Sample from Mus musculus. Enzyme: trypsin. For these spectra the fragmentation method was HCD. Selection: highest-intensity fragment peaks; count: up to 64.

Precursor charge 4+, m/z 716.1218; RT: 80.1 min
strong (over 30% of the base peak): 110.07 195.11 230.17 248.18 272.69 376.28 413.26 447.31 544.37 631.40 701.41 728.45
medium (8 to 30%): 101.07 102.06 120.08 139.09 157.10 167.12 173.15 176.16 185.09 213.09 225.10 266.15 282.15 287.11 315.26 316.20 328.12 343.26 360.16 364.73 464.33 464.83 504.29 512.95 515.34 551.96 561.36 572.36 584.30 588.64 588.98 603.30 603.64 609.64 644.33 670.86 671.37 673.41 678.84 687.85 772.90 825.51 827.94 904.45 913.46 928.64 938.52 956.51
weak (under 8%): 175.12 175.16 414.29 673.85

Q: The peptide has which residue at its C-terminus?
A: The residue is lysine (K).

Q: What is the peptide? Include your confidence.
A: [+229.1629]-LATGEPAS[+79.9663]PHDSLGHSGLPPSPAK[+229.1629] (0.98)

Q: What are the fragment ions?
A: y1 at 376.28; y2 at 447.31; y3 at 544.37; y3^2+ at 272.69; y4 at 631.40; y4^2+ at 316.20; y5 at 728.45; y5^2+ at 364.73; y6 at 825.51; y6^2+ at 413.26; b1 at 343.26; b2 at 414.29; b3 at 515.34; b4 at 572.36; b5 at 701.41; b8-H3PO4 at 938.52; b11-H3PO4^2+ at 644.33; b12-H3PO4^2+ at 687.85; b14-H3PO4^2+ at 772.90; b17-H3PO4^2+ at 913.46; a1 at 315.26; a5 at 673.41; int PS-CO at 157.10; int PP-CO at 167.12; int PS at 185.09; int PP at 195.11; int HS at 225.10; int PPS at 282.15; E immonium at 102.06; H immonium at 110.07; tag ion at 230.17

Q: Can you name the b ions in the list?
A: b1, b2, b3, b4 and b5.